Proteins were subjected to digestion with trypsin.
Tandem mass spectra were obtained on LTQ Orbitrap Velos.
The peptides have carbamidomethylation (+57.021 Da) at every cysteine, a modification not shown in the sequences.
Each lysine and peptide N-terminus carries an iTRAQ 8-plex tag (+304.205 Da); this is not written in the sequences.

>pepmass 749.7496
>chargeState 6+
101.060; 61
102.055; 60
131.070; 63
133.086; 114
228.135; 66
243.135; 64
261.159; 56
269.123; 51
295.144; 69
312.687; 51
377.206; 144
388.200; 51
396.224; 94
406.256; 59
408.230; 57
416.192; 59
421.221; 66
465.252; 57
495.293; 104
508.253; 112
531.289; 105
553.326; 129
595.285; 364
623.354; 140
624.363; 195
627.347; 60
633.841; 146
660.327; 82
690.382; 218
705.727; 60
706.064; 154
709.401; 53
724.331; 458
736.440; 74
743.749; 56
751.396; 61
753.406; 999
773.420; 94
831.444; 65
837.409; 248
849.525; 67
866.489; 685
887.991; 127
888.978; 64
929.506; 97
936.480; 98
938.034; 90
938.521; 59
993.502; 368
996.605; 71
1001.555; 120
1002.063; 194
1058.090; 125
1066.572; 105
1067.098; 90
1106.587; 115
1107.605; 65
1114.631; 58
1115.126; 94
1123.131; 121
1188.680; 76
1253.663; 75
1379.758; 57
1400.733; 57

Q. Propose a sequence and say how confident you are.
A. TFAEIPNGFAAFKEIPAGGLVQLLFFIGVLESSVM(ox)R
P(correct): 0.99
Also possible: n/a

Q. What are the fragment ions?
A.
ion	m/z
E immonium	102.055
int VQ	228.135
int EI	243.135
int LF	261.159
int PNG	269.123
int FF	295.144
int PAGGL	396.224
b1	406.256
int LFF	408.230
int PNGF	416.192
y3	421.221
int PAGGLV	495.293
y4	508.253
y5-CH4SO	531.289
b2	553.326
y5	595.285
b3	624.363
y6-CH4SO	660.327
y6	724.331
b4	753.406
y7	837.409
b5	866.489
y9-CH4SO	929.506
y8	936.480
y9	993.502
b13 2+	1002.063
b14 2+	1066.572
y10	1106.587
b15 2+	1123.131
y11	1253.663
y12	1400.733

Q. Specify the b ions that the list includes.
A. b1, b2, b3, b4, b5, b13, b14 and b15.